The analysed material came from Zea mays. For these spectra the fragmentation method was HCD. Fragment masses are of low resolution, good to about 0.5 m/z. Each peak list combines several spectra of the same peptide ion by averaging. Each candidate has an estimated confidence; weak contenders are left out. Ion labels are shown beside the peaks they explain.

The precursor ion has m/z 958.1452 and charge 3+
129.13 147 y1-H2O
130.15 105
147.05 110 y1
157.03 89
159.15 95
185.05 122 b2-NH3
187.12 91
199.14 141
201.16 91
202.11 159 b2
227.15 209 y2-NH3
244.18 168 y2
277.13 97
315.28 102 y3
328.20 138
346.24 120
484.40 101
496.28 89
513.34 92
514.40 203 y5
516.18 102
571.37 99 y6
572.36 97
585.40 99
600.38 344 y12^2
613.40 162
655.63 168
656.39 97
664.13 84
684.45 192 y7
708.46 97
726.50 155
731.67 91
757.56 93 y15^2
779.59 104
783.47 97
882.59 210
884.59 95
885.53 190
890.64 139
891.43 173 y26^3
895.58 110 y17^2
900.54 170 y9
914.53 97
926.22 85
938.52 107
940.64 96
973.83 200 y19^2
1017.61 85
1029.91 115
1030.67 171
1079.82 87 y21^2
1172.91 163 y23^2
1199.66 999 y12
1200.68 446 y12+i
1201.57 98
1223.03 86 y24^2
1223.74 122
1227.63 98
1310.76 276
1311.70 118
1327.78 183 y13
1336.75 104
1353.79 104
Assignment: SNPETGEVIGVFESVQPSDTDLGAKAPK, confident, 99%
Matched intensity: 48% | Order not fixed by the main ion series: S1-N2, P3-E4, G6-E7, V8-I9, G10-V11, F12-E13, S14-V15, P17-D19, T20-D21, A24-K25